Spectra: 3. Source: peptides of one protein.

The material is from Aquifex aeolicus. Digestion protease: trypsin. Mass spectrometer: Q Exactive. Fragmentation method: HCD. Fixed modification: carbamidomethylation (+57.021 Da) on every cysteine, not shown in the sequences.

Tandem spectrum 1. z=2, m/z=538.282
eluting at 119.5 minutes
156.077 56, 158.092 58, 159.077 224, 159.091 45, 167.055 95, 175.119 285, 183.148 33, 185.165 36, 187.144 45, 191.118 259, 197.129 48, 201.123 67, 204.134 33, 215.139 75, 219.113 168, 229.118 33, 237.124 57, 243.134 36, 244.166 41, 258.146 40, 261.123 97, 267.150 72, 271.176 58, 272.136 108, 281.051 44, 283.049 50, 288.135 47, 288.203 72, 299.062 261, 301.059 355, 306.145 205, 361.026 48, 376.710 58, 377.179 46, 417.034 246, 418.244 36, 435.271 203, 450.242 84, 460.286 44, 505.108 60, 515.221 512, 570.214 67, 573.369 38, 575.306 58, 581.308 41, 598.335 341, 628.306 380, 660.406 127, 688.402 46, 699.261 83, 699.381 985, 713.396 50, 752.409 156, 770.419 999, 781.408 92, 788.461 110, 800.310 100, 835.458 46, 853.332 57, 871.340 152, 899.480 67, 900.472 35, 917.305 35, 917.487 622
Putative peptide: SAFATYFLR [0.99]
Explained peaks:
156.077 56 none, 158.092 58 y_1-NH3, 159.077 224 b_2, 159.091 45 none, 167.055 95 none, 175.119 285 y_1, 183.148 33 none, 185.165 36 none, 187.144 45 none, 191.118 259 internal AF-CO, 197.129 48 none, 201.123 67 none, 204.134 33 none, 215.139 75 none, 219.113 168 internal AF, 229.118 33 none, 237.124 57 none, 243.134 36 none, 244.166 41 none, 258.146 40 none, 261.123 97 none, 267.150 72 none, 271.176 58 y_2-NH3, 272.136 108 none, 281.051 44 none, 283.049 50 none, 288.135 47 b_3-H2O, 288.203 72 y_2, 299.062 261 none, 301.059 355 none, 306.145 205 b_3, 361.026 48 none, 376.710 58 y_6-H2O++, 377.179 46 b_4, 417.034 246 none, 418.244 36 y_3-NH3, 435.271 203 y_3, 450.242 84 y_7-H2O++, 460.286 44 none, 505.108 60 none, 515.221 512 none, 570.214 67 none, 573.369 38 none, 575.306 58 none, 581.308 41 y_4-NH3, 598.335 341 y_4, 628.306 380 none, 660.406 127 none, 688.402 46 none, 699.261 83 none, 699.381 985 y_5, 713.396 50 none, 752.409 156 y_6-H2O, 770.419 999 y_6, 781.408 92 none, 788.461 110 none, 800.310 100 none, 835.458 46 none, 853.332 57 none, 871.340 152 none, 899.480 67 y_7-H2O, 900.472 35 none, 917.305 35 none, 917.487 622 y_7

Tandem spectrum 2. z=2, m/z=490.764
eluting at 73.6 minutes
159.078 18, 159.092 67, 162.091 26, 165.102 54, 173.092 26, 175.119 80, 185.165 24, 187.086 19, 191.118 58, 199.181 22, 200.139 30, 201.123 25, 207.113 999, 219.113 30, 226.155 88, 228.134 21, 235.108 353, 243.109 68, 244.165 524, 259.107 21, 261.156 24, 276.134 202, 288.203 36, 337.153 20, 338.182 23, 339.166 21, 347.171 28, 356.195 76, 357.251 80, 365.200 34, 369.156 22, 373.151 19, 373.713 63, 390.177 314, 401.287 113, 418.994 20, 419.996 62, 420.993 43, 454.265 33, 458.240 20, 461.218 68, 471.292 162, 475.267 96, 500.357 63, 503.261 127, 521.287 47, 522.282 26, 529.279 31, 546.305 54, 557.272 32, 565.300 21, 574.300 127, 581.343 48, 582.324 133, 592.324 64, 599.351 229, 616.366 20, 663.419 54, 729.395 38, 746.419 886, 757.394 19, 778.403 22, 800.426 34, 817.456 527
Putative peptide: YAFQNLPK [0.99]
Explained peaks:
159.078 18 none, 159.092 67 none, 162.091 26 none, 165.102 54 none, 173.092 26 none, 175.119 80 none, 185.165 24 none, 187.086 19 none, 191.118 58 internal AF-CO, 199.181 22 none, 200.139 30 internal NL-CO, 201.123 25 none, 207.113 999 a_2, 219.113 30 internal AF, 226.155 88 y_2-H2O, 228.134 21 internal NL, 235.108 353 b_2, 243.109 68 internal QN, 244.165 524 y_2, 259.107 21 none, 261.156 24 none, 276.134 202 internal FQ, 288.203 36 none, 337.153 20 none, 338.182 23 none, 339.166 21 none, 347.171 28 internal AFQ, 356.195 76 internal QNL, 357.251 80 y_3, 365.200 34 y_6-NH3++, 369.156 22 none, 373.151 19 none, 373.713 63 y_6++, 390.177 314 internal FQN, 401.287 113 none, 418.994 20 none, 419.996 62 none, 420.993 43 none, 454.265 33 y_4-NH3, 458.240 20 none, 461.218 68 none, 471.292 162 y_4, 475.267 96 none, 500.357 63 none, 503.261 127 internal FQNL, 521.287 47 none, 522.282 26 none, 529.279 31 none, 546.305 54 none, 557.272 32 none, 565.300 21 none, 574.300 127 none, 581.343 48 none, 582.324 133 y_5-NH3, 592.324 64 none, 599.351 229 y_5, 616.366 20 none, 663.419 54 none, 729.395 38 y_6-NH3, 746.419 886 y_6, 757.394 19 none, 778.403 22 none, 800.426 34 y_7-NH3, 817.456 527 y_7

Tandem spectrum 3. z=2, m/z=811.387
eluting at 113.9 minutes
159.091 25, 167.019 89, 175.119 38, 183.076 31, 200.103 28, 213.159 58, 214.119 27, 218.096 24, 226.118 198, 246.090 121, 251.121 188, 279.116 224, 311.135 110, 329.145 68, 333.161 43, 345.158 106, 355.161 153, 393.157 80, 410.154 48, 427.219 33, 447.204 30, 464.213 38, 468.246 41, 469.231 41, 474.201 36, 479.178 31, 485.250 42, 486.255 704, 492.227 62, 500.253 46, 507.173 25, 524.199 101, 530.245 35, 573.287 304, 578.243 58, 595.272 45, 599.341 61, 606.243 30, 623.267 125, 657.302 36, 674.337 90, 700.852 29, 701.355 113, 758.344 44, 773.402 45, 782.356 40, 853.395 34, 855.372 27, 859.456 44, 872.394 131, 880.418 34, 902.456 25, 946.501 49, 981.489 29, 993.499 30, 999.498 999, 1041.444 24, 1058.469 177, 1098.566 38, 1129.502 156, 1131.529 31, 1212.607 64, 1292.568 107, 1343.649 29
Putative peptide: MFMNVPEVTPEEAK [0.99]
Explained peaks:
159.091 25 none, 167.019 89 none, 175.119 38 none, 183.076 31 none, 200.103 28 none, 213.159 58 none, 214.119 27 internal NV, 218.096 24 internal MN-CO, 226.118 198 none, 246.090 121 internal MN, 251.121 188 a_2, 279.116 224 b_2, 311.135 110 none, 329.145 68 none, 333.161 43 none, 345.158 106 internal MNV, 355.161 153 none, 393.157 80 internal FMN, 410.154 48 b_3, 427.219 33 internal PEVT, 447.204 30 none, 464.213 38 none, 468.246 41 none, 469.231 41 none, 474.201 36 none, 479.178 31 none, 485.250 42 none, 486.255 704 none, 492.227 62 internal FMNV, 500.253 46 y_9++, 507.173 25 b_4-NH3, 524.199 101 b_4, 530.245 35 none, 573.287 304 y_5, 578.243 58 none, 595.272 45 a_5, 599.341 61 none, 606.243 30 b_5-NH3, 623.267 125 b_5, 657.302 36 y_6-NH3, 674.337 90 y_6, 700.852 29 none, 701.355 113 none, 758.344 44 none, 773.402 45 y_7, 782.356 40 none, 853.395 34 none, 855.372 27 none, 859.456 44 none, 872.394 131 none, 880.418 34 none, 902.456 25 none, 946.501 49 none, 981.489 29 y_9-H2O, 993.499 30 none, 999.498 999 y_9, 1041.444 24 none, 1058.469 177 none, 1098.566 38 y_10, 1129.502 156 b_10-NH3, 1131.529 31 none, 1212.607 64 y_11, 1292.568 107 none, 1343.649 29 y_12
Probably co-isolated: EAQYAWNTGDFYR (2+), giving 175.119 -> y_1, 329.145 -> b_3, 485.250 -> y_3, 758.344 -> y_6, 872.394 -> y_7, 1058.469 -> y_8, 1292.568 -> y_10

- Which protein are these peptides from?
  Rhodanese domain-containing protein (aq_477, O66774).

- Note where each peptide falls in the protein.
  MFMNVPEVTPEEAK (1-14), YAFQNLPK (53-60), SAFATYFLR (74-82).

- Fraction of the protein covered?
  They cover 28% of the protein, 31 of its 110 residues.